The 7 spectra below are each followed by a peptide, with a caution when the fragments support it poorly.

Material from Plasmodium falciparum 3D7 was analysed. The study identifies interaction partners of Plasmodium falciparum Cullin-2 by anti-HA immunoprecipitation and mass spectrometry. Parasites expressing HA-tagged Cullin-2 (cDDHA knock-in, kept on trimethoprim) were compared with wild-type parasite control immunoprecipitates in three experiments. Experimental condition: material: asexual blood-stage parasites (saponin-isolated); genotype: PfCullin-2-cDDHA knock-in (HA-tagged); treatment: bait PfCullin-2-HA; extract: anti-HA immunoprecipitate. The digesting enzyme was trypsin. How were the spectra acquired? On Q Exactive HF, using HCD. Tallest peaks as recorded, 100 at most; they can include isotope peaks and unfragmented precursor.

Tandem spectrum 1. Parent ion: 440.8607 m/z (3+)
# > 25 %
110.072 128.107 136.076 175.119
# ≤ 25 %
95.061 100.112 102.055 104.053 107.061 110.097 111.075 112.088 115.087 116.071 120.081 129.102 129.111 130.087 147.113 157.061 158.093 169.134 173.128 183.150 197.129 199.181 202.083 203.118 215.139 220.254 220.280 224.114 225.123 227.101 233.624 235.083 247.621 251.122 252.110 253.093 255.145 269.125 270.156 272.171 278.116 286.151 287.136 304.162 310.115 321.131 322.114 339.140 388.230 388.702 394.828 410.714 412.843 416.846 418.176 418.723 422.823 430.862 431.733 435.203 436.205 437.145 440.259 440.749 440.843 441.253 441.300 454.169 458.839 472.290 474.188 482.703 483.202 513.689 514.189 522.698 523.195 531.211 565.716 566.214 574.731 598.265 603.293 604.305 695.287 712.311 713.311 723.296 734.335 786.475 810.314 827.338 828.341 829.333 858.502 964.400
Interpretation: (+42.01)-LSNHDNYMER (90%)
Mods: acetylation on the N-terminus; Theoretical neutral mass: 1319.5564 Da; Precursor mass error: +2.9 ppm; Share of listed intensity explained: 60%; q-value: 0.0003; Species: Plasmodium falciparum; Order not shown by the fragments: L1-N3
Fragment annotation:
128.107: a1
110.072: imm(H)
175.119: y1
136.076: imm(Y)
827.338: y6
435.203: y3
712.311: y5
304.162: y2
598.265: y4
482.703: y7²⁺
828.341: y6 iso1
104.053: imm(M)
253.093: internal HD
158.093: y1-NH3
252.110: internal NH
112.088: imm(R-NH3)
483.202: y7²⁺ iso1
810.314: y6-NH3
574.731: y9-NH3²⁺
713.311: y5 iso1
287.136: y2-NH3
964.400: y7
339.140: internal SNH
321.131: internal SNH-H2O
454.169: internal SNHD
102.055: imm(E)
129.111: a1 iso1
286.151: y2-H2O
215.139: a2
418.176: y3-NH3
225.123: b2-H2O
531.211: y8-NH3²⁺
436.205: y3 iso1
278.116: internal NY
111.075: imm(H) iso1
247.621: b4²⁺
202.083: internal SN
695.287: y5-NH3
474.188: y7-NH3²⁺
224.114: internal NH-CO

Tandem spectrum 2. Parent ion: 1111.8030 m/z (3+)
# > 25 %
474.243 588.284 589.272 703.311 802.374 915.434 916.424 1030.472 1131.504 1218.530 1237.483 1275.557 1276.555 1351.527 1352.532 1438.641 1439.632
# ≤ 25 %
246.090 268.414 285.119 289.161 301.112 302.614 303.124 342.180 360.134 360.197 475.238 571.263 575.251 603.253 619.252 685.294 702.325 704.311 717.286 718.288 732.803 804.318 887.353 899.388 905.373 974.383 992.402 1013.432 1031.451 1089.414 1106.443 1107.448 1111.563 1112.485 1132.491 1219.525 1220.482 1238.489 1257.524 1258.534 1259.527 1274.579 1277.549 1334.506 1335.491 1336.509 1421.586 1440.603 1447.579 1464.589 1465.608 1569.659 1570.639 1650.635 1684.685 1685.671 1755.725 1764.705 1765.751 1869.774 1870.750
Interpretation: NSTYHNSTSNMNINADMYGSTNNVN(+0.98)NNANR (45%); alternatively NSTYHNSTSNMNINADMYGSTNNVNN(+0.98)NANR (40%); alternatively NSTYHNSTSNMNINADMYGSTNNVNNN(+0.98)ANR (10%)
Species: Plasmodium falciparum
Fragment annotation (best match):
1275.557: y12
703.311: y6
1276.555: y12 iso1
588.284: y5
1438.641: y13
474.243: y4
1030.472: y9
1351.527: b12
916.424: y8
802.374: y7
1131.504: y10
1218.530: y11
1352.532: b12 iso1
1237.483: b11
1258.534: y12-NH3
1684.685: y15
603.253: b5
1869.774: y17
1447.579: b13-NH3
717.286: b6
1755.725: y16
1106.443: b10
360.197: y3
1569.659: y14
289.161: y2
804.318: b7
1238.489: b11 iso1
974.383: b9-H2O
1464.589: b13
1259.527: y12-NH3 iso1
1013.432: y9-NH3
301.112: internal NAD
704.311: y6 iso1
905.373: b8
1219.525: y11 iso1
571.263: y5-NH3
899.388: y8-NH3
1764.705: b16
1421.586: y13-NH3
1107.448: b10 iso1
1220.482: b11-NH3
1277.549: y12 iso2
575.251: a5
1334.506: b12-NH3
246.090: internal NM
887.353: b8-H2O
1089.414: b10-NH3
1257.524: b23-H2O²⁺
285.119: b3-H2O
732.803: b13²⁺
992.402: b9
360.134: internal NMN
619.252: b11²⁺
718.288: b6 iso1
303.124: b3

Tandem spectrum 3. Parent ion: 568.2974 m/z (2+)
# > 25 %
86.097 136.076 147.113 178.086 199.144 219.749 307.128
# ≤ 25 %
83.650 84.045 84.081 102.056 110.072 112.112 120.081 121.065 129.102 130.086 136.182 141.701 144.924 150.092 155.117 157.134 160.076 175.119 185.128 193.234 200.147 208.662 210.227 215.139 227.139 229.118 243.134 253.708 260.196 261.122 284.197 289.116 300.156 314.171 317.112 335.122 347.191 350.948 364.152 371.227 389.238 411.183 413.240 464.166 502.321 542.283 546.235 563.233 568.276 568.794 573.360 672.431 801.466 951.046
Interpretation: (+42.01)-YEEVALEIK (90%)
Mods: acetylation on the N-terminus; Theoretical neutral mass: 1134.5809 Da; Precursor mass error: -0.5 ppm; Share of listed intensity explained: 60%; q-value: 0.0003; Species: Plasmodium falciparum; Order not shown by the fragments: Y1-E2
Fragment annotation:
178.086: a1
86.097: imm(L/I)
136.076: imm(Y)
147.113: y1
307.128: a2
129.102: y1-H2O
335.122: b2
260.196: y2
84.081: imm(K-NH3)
464.166: b3
314.171: internal ALE
130.086: y1-NH3
243.134: internal LE
801.466: y7
573.360: y5
185.128: internal AL
413.240: internal EVAL
371.227: y3-H2O
672.431: y6
300.156: internal EVA
102.056: imm(E)
563.233: b4
84.045: imm(E-H2O)
317.112: b2-H2O
389.238: y3
502.321: y4
284.197: internal VAL
229.118: internal EV
157.134: internal AL-CO
215.139: internal LE-CO

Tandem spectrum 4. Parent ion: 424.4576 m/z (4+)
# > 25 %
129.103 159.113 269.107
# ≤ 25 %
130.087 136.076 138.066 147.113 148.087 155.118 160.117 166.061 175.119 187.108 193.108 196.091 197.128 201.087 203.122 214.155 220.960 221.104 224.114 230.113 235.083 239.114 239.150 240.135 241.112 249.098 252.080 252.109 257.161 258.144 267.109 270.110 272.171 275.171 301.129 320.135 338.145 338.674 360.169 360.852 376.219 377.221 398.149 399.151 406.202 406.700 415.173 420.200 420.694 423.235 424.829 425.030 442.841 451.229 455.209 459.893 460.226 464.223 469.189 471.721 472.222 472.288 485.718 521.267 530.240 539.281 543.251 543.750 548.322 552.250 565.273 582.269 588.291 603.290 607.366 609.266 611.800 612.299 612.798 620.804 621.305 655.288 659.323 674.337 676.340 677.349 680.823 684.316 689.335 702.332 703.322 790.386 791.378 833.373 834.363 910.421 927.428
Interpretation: SVMHEALHNHYTQK (99%)
Mods: none; Theoretical neutral mass: 1693.7995 Da; Precursor mass error: +1.1 ppm; Share of listed intensity explained: 71%; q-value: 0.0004; Order not shown by the fragments: S1-V2, E5-A6
Fragment annotation:
159.113: a2
129.103: y1-H2O
269.107: internal MH
136.076: imm(Y)
130.087: y1-NH3
147.113: y1
267.109: internal HE
398.149: internal MHE
258.144: y2-NH3
187.108: b2
376.219: y3
241.112: internal MH-CO
160.117: a2 iso1
451.229: internal HEAL
252.109: internal HN
539.281: y4
301.129: internal HY
676.340: y5
257.161: y2-H2O
469.189: internal MHEA
338.145: internal HEA
460.226: y11³⁺ iso1
239.114: internal HE-CO
320.135: internal HEA-H2O
230.113: internal TQ
790.386: y6
459.893: y11³⁺
420.200: p-NH3⁴⁺
249.098: internal HE-H2O
270.110: internal MH iso1
415.173: internal NHY
464.223: y7²⁺
275.171: y2
201.087: internal EA
521.267: y4-H2O
611.800: y10-H2O²⁺
612.299: y10-H2O²⁺ iso1
455.209: b4
689.335: y11²⁺
224.114: internal HN-CO
338.674: y5²⁺
621.305: y10²⁺ iso1
620.804: y10²⁺
399.151: internal MHE iso1
677.349: y5 iso1
910.421: y7-NH3
377.221: y3 iso1
612.798: y10-H2O²⁺ iso2
655.288: b6
659.323: y5-NH3
927.428: y7
680.823: y11-NH3²⁺

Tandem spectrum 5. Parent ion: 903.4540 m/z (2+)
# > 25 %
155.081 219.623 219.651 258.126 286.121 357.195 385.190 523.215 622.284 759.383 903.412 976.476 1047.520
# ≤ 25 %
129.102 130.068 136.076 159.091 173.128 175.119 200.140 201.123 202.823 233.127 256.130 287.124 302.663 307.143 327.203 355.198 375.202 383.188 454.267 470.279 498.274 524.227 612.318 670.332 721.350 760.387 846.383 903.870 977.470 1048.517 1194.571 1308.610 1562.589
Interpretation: (+26.02)-AGMVLNFAPSAVVSEC(+57.02)K (90%)
Mods: an acetaldehyde adduct on the N-terminus and carbamidomethylation on C16; Theoretical neutral mass: 1804.8852 Da; Precursor mass error: +4.6 ppm; Share of listed intensity explained: 71%; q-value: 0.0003; Species: Plasmodium falciparum; Order not shown by the fragments: A1-G2, P9-A11, S14-E15, C16-K17
Fragment annotation:
286.121: b3
385.190: b4
976.476: y9
155.081: b2
357.195: a4
523.215: y4
1047.520: y10
759.383: b7
258.126: a3
622.284: y5
498.274: b5
307.143: y2
355.198: internal PSAV
612.318: b6
1308.610: y12
721.350: y6
454.267: internal PSAVV
327.203: internal VLN
375.202: internal LNF
1194.571: y11
287.124: b3 iso1
1048.517: y10 iso1
760.387: b7 iso1
129.102: y1-H2O
470.279: a5
256.130: internal APS

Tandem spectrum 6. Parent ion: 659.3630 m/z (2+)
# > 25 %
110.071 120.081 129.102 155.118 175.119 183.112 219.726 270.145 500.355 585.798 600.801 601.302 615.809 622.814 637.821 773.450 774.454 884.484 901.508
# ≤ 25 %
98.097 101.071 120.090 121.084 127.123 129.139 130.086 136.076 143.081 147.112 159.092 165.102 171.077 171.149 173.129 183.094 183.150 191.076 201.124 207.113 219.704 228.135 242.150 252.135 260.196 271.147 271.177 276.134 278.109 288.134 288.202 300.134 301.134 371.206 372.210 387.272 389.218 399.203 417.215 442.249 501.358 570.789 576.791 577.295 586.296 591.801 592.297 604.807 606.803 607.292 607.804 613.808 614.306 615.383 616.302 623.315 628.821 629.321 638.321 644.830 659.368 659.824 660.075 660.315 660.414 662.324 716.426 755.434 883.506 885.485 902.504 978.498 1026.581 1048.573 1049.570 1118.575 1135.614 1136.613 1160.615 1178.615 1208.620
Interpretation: (+26.02)-VGSFQGTDIVIR (85%)
Mods: an acetaldehyde adduct on the N-terminus; Theoretical neutral mass: 1316.7089 Da; Precursor mass error: +2.0 ppm; Share of listed intensity explained: 48%; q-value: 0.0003; Species: Plasmodium falciparum; Order not shown by the fragments: V1-G2
Fragment annotation:
120.081: imm(F)
773.450: y7
183.112: b2
270.145: b3
175.119: y1
500.355: y4
901.508: y8
884.484: y8-NH3
155.118: a2
774.454: y7 iso1
252.135: b3-H2O
902.504: y8 iso1
1048.573: y9
1135.614: y10
885.485: y8-NH3 iso1
387.272: y3
389.218: a4
1136.613: y10 iso1
288.202: y2
101.071: imm(Q)
242.150: a3
716.426: y6
1049.570: y9 iso1
276.134: internal FQ
399.203: b4-H2O
98.097: a1
883.506: y8-H2O
165.102: b2-H2O
121.084: imm(F) iso1
755.434: y7-H2O
501.358: y4 iso1
1118.575: y10-NH3
615.383: y5
417.215: b4
271.177: y2-NH3
271.147: b3 iso1
442.249: y8-H2O²⁺

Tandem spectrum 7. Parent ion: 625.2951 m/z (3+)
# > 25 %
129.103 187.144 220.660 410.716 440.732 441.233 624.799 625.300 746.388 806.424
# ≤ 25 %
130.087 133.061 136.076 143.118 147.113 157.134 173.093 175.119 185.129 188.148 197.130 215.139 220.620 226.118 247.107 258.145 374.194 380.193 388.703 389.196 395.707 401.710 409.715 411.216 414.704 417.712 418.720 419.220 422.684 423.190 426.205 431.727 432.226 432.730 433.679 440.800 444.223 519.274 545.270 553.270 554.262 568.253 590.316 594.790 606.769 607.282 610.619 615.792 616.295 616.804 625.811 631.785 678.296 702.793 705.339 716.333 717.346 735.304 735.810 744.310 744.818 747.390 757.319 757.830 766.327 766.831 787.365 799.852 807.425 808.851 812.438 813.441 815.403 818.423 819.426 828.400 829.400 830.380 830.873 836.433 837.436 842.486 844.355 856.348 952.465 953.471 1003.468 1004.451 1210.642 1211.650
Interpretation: TLKGETTTEAVDAATAEK plus a calcium ion in place of two protons (+37.947 Da), site not determined (40%)
Fragment annotation:
129.103: y1-H2O
187.144: a2
147.113: y1
215.139: b2
130.087: y1-NH3
766.327: y15²⁺
766.831: y15²⁺ iso1
258.145: y2-H2O
553.270: y11²⁺
594.790: y12-H2O²⁺
757.319: y15-H2O²⁺
830.380: y16²⁺
799.852: b16²⁺
197.130: b2-H2O
590.316: y6
188.148: a2 iso1
705.339: y7
678.296: b13²⁺
519.274: y5